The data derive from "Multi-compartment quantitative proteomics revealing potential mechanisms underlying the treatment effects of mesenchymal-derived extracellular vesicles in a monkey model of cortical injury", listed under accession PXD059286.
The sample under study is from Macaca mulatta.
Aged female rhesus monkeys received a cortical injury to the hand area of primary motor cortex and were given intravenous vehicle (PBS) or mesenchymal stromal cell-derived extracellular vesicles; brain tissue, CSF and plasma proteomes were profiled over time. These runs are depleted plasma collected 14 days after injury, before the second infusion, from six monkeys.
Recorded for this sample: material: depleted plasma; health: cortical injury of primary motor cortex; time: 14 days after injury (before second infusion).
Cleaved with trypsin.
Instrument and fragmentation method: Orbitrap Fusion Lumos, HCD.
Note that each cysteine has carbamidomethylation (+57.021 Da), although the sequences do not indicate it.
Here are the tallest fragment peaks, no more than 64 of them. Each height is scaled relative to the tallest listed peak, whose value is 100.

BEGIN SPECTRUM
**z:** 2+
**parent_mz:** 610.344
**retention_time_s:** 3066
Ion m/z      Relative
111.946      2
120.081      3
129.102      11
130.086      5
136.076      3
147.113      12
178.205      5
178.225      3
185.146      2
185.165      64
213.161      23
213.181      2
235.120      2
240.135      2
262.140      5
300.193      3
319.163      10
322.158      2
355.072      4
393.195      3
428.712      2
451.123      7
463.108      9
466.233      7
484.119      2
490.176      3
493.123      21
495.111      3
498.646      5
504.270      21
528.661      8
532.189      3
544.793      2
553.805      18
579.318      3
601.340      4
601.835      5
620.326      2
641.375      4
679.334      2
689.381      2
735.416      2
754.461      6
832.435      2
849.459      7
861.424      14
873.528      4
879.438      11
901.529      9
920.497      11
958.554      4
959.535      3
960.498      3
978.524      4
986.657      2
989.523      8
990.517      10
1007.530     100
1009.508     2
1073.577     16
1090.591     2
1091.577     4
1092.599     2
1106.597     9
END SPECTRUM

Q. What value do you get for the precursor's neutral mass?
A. Neutral mass = 2 × (m/z − 1.00728) = 1218.673 Da.

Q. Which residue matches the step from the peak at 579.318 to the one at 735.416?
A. The match is arginine (R): gap 156.098, residue mass 156.101.

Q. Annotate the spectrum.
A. y1+ 147.113 | y2+ 262.140 | y3+ 319.163 | y4+ 466.233 | y5+ 579.318 | y6+ 735.416 | y7+ 849.459 | y8+ 920.497 | y9+ 1007.530 | y9++ 504.270 | y10+ 1106.597 | y10++ 553.805 | b2+ 213.161 | b3+ 300.193 | b6+ 641.375 | b7+ 754.461 | b8+ 901.529 | b9+ 958.554 | b10+ 1073.577 | y1-H2O+ 129.102 | y1-NH3+ 130.086 | y7-NH3+ 832.435 | y9-H2O+ 989.523 | y10-H2O++ 544.793 | a2+ 185.165 | a8+ 873.528 | p-H2O++ 601.340 | p-NH3++ 601.835 | F immonium 120.081

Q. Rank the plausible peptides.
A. LVSANRLFGDK
Certainty: 99%

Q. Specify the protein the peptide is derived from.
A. Antithrombin-III (SERPINC1, A0N066), residues 172 to 182; the same sequence is also encoded elsewhere (other genes: 1).

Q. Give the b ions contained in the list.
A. b2, b3, b6, b7, b8, b9 and b10.

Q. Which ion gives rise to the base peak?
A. m/z 1007.530 is labelled y9+, which refers to the last 9 residues (SANRLFGDK), charge 1+.